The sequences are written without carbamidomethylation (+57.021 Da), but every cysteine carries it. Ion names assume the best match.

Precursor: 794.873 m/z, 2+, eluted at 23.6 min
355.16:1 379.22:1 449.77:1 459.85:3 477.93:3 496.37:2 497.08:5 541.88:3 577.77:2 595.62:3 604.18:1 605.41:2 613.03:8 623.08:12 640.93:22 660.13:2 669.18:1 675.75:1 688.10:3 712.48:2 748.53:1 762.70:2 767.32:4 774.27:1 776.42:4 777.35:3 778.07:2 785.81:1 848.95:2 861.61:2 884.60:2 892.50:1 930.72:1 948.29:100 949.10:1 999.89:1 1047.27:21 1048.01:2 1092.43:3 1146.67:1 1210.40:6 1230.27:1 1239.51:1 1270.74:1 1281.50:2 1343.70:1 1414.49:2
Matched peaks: b(5) (541.88), a(6) (613.03), b(6)-18 (623.08), b(6) or y(11)^2+ (640.93), y(8) (948.29), y(8) 13C (949.10), y(9) (1047.27), y(10) (1210.40), y(11) (1281.50)
Ranked matches:
- YGSAYVPM[+15.9949]DETLAR [confident, 99%]
Mods: oxidation on M8; Elemental formula: C69H105N17O24S; Theoretical neutral mass: 1587.7239 Da; Backbone bonds with an ion: 4 of 13; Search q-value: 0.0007; From protein: Imidazoleglycerol-phosphate dehydratase (hisB, A0A2T5ID97); Species: Trichococcus patagoniensis; Observed mass: 1587.731 Da

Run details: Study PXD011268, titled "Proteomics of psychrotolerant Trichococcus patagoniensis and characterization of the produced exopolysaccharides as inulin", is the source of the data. Sample source (organism): Trichococcus patagoniensis. Sample details: strain: DSM 18806T; material: cells; treatment: growth at 0 °C; extract: French press lysate, in-gel tryptic digest; fraction: gel slice d. Peptides were generated by digestion with trypsin. Acquisition: CID on LTQ Orbitrap. Fragment masses are of low resolution, good to about 0.5 m/z.